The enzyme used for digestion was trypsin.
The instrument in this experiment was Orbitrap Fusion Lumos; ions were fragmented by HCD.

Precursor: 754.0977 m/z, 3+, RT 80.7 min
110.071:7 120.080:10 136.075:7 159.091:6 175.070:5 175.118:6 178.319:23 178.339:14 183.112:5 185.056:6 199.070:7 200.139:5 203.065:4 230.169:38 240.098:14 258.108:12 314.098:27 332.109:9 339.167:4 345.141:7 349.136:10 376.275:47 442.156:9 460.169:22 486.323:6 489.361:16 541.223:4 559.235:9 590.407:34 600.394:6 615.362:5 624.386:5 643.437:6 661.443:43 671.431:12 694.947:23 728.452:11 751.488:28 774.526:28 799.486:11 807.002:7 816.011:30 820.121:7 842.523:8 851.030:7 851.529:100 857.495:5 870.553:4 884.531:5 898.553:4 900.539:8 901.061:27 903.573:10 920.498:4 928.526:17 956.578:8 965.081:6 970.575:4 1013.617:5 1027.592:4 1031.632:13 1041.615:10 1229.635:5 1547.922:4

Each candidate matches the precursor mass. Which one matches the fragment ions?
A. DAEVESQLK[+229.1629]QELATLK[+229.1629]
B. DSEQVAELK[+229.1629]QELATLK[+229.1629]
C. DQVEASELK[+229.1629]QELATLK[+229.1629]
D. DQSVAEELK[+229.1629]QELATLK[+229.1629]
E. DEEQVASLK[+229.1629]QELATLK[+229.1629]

Choice B, DSEQVAELK[+229.1629]QELATLK[+229.1629]. Matches among the b and y ions: 10 for A, 17 for B, 11 for C, 11 for D and 10 for E.

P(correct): 99%
Labelled peaks: 175.07 (a2) | 185.06 (b2-18) | 203.07 (b2) | 230.17 (intact tag) | 240.10 (internal EQ-18) | 258.11 (internal EQ) | 314.10 (b3-18) | 332.11 (b3) | 345.14 (internal SEQ) | 376.28 (y1) | 442.16 (b4-18) | 460.17 (b4) | 486.32 (internal K[+229.1629]Q) | 489.36 (y2) | 541.22 (b5-18) | 559.24 (b5) | 590.41 (y3) | 600.39 (internal ELK[+229.1629]) | 615.36 (internal K[+229.1629]QE) | 643.44 (y4-18) | 661.44 (y4) | 671.43 (internal AELK[+229.1629]) | 694.95 (y8^2) | 728.45 (internal ELK[+229.1629]Q) | 751.49 (y9^2) | 774.53 (y5) | 807.00 (y10-18^2) | 816.01 (y10^2) | 842.52 (y11-18^2) | 851.53 (y11^2) | 901.06 (y12^2) | 903.57 (y6) | 956.58 (y13-17^2) | 965.08 (y13^2) | 1013.62 (y7-18) | 1031.63 (y7)